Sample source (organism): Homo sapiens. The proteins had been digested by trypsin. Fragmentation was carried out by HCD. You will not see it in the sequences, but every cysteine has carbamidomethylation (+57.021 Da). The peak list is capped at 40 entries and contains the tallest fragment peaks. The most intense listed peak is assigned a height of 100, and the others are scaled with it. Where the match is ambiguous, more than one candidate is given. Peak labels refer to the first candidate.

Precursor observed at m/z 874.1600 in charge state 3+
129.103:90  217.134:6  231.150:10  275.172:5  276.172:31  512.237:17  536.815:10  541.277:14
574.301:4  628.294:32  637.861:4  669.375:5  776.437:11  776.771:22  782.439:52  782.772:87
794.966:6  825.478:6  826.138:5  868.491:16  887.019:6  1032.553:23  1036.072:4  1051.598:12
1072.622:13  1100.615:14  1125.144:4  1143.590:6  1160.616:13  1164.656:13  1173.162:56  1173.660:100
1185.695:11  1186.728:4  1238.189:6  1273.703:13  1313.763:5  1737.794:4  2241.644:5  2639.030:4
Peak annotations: 275.172 [y(2) +QK]; 541.277 [y(4) +HE]; 669.375 [y(5) +K]; 1032.553 [y(8) +YTV]; 1160.616 [y(9) +Q]; 1273.703 [y(10) +I]; 1173.162 [y(20)++]; 782.439 [y(20)+++]; 276.172 [b(2) +FK]; 794.966 [b(14)++]; 1173.660 [b(20)++]; 129.103 [y(1)-H2O]; 1143.590 [y(9)-NH3]; 1100.615 [b(19)-NH3++]; 1164.656 [b(20)-H2O++]; 868.491 [precursor-NH3+++]; 574.301 [internal PFSNK]; 782.772 [y(20)+++ iso1]
Likeliest peptide: FKPFSNKGKTLVIQYTVKHEQK (prob. 90%)
Error: +1.7 ppm
Matched intensity: 73%
Precursor neutral mass: 2619.458 Da
Stretches of unproven order: F1-K2, P3-V12, Y15-V17, H19-E20, Q21-K22